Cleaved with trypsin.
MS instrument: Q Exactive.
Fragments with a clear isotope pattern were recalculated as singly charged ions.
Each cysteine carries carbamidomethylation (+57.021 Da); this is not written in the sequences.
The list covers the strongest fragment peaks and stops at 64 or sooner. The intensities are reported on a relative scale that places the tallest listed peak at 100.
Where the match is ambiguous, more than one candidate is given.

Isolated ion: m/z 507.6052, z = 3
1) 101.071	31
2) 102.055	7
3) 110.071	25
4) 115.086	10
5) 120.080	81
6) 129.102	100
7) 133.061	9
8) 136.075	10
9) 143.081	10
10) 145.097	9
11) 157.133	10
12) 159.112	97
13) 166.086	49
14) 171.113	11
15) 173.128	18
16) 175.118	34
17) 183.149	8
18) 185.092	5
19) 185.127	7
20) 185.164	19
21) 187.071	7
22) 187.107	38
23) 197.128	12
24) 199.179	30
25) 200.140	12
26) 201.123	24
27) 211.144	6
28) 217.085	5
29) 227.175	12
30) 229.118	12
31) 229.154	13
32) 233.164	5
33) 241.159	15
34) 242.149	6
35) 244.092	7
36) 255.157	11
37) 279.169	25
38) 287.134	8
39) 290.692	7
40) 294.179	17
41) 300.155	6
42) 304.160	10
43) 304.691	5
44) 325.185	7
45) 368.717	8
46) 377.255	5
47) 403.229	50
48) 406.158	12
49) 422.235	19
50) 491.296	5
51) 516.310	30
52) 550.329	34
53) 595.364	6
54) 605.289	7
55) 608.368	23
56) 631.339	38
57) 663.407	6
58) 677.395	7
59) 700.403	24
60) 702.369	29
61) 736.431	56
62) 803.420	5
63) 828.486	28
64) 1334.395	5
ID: AKFEELTADLVER, confident
Formula: C67H109N17O23; Calculated monoisotopic mass: 1519.7882 Da; Backbone bonds with an ion: 9 of 12; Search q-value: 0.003; Neutral mass: 1519.794 Da; Order not fixed by the main ion series: A1-K2, F3-E5
Peak labels: Imm-E 102.055, Imm-F 120.080, y1 175.118, b2 200.140, y2-NH3 287.134, int. ADL 300.155, y2 304.160, y3 403.229, int. FEE 406.158, y4 516.310, b5 605.289, y5 631.339, y6 702.369, y7 803.420